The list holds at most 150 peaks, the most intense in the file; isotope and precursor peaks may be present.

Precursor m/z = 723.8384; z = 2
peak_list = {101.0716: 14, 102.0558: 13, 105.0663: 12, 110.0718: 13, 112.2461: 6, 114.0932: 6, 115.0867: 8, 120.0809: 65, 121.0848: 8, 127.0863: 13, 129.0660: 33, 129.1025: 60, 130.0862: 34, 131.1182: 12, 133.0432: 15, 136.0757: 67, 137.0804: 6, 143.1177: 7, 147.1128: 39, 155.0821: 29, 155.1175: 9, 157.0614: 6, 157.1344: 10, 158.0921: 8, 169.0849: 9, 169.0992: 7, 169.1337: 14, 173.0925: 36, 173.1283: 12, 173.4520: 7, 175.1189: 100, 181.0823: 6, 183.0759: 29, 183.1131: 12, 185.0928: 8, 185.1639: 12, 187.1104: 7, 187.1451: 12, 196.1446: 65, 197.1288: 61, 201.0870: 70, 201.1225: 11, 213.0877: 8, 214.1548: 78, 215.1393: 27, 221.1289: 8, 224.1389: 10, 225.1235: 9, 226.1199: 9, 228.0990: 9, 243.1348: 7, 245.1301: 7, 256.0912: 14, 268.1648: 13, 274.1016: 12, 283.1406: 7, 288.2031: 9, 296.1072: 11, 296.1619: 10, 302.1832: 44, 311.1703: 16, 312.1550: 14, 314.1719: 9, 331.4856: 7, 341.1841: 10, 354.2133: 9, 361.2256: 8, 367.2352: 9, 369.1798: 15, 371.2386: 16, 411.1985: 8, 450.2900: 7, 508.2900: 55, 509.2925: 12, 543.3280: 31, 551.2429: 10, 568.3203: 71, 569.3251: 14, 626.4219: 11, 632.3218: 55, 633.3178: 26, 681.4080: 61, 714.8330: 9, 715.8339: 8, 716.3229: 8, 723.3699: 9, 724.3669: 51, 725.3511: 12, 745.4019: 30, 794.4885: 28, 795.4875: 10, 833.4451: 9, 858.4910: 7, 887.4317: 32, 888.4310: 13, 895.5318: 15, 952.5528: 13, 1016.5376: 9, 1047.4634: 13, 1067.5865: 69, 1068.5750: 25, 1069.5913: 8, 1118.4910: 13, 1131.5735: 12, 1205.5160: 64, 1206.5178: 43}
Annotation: 175.1189 (y1 +R), 361.2256 (y3 +SV), 508.2900 (y4 +F), 887.4317 (y7 +YTD), 1047.4634 (y8 +C[Carbamidomethyl]), 1118.4910 (y9 +A), 1205.5160 (y10 +S), 158.0921 (y1-NH3), 551.2429 (y9-NH3(2+)), 224.1389 (b2-H2O), 225.1235 (b2-NH3), 311.1703 (b3-H2O), 312.1550 (b3-NH3), 101.0716 (a1), 214.1548 (a2), 714.8330 (parent-H2O(2+)), 120.0809 (imm. F), 133.0432 (imm. C(cam)), 136.0757 (imm. Y), 121.0848 (imm. F+i), 137.0804 (imm. Y+i), 509.2925 (y4+i), 888.4310 (y7+i), 1206.5178 (y10+i)
Peptide call: QISAC[Carbamidomethyl]YTDFSVR
Certainty: 99%
Modified residues: carbamidomethylation on C5
Formula: C62H95N17O21S
Calculated mass: 1445.6609 Da
Error: +0.9 ppm
Explained intensity: 30%
Neutral mass: 1445.662 Da
Order not fixed by the main ion series: Q1-I2, Y6-D8, S10-V11

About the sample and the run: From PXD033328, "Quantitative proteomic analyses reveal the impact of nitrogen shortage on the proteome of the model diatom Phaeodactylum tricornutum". Source organism: Phaeodactylum tricornutum. The sample: strain: Pt1 CCMP2561; material: cells; time: 7 days. Digest: trypsin. Instrument = Q Exactive HF; fragmentation = HCD.